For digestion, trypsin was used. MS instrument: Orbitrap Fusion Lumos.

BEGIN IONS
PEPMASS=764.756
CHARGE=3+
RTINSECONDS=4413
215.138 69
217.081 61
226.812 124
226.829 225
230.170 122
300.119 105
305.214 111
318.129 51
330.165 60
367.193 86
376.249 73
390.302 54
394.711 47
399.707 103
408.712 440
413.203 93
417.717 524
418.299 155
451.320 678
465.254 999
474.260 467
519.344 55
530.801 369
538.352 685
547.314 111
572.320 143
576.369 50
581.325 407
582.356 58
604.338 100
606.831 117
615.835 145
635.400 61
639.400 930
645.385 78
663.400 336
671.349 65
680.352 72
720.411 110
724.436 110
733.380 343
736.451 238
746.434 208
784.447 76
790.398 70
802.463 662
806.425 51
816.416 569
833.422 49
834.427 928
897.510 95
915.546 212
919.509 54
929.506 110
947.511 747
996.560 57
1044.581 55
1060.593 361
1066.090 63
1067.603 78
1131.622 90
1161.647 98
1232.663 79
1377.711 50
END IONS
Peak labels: 451.32 -> y1+, 538.35 -> y2+, 639.40 -> y3+, 802.46 -> y4+, 915.55 -> y5+, 1044.58 -> y6+, 1131.62 -> y7+, 1232.66 -> y8+, 376.25 -> b1+, 547.31 -> b3+, 604.34 -> b4+, 733.38 -> b5+, 834.43 -> b6+, 947.51 -> b7+, 1060.59 -> b8+, 1161.65 -> b9+, 1377.71 -> b11+, 784.45 -> y4-H2O+, 816.42 -> b6-H2O+, 929.51 -> b7-H2O+, 215.14 -> internal TI, 217.08 -> internal SE, 300.12 -> internal TSE-H2O, 318.13 -> internal TSE, 330.17 -> internal SEL, 305.21 -> intact tag
Candidates, best first:
1) [+304.2071]-AGNGETILTSELYTSK[+304.2071] - 0.99
Formula: C88[13C]14H168N20[15N]4O34
Monoisotopic mass: 2291.2506 Da
Intensity explained: 53%
Bond coverage: 14 of 15